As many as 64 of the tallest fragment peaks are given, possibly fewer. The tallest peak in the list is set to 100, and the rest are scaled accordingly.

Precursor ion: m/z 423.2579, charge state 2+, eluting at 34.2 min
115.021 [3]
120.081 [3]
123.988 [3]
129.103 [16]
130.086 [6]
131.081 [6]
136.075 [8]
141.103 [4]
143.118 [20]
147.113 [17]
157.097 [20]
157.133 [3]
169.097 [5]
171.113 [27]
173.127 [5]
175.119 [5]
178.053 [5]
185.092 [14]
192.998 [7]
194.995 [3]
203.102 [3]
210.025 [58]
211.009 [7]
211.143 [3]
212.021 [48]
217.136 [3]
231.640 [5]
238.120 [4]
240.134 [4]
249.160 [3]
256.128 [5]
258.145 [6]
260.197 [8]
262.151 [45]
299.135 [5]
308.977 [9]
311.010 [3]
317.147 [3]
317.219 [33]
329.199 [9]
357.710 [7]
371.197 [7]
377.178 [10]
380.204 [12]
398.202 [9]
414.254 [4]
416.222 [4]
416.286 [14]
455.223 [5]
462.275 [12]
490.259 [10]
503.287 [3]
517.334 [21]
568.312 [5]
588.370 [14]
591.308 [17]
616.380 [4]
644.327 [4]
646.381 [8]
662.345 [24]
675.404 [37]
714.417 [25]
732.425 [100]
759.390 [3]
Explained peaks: 732.425 -> y8+, 675.404 -> y7+, 317.219 -> y3+, 171.113 -> b2+, 714.417 -> y8-H2O+, 517.334 -> y5+, 143.118 -> a2+, 157.097 -> VG internal, 147.113 -> y1+, 129.103 -> y1-H2O+, 588.370 -> y6+, 416.286 -> y4+, 329.199 -> y7-H2O++, 260.197 -> y2+, 357.710 -> y8-H2O++, 130.086 -> y1-NH3+, 258.145 -> b3+, 568.312 -> b7-H2O+, 414.254 -> precursor-H2O++, 240.134 -> b3-H2O+, 317.147 -> GSAT internal
Candidates:
1) LGSATVGLK | 99%
PTMs: none
Precursor mass error: -0.7 ppm
Cleavages seen: 8 of 8
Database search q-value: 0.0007
Measured neutral mass: 844.501 Da
Residues the ladder does not order: none

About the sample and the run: The proteins had been digested by trypsin. The peptide ions were fragmented by HCD; the mass spectrometer was Q Exactive.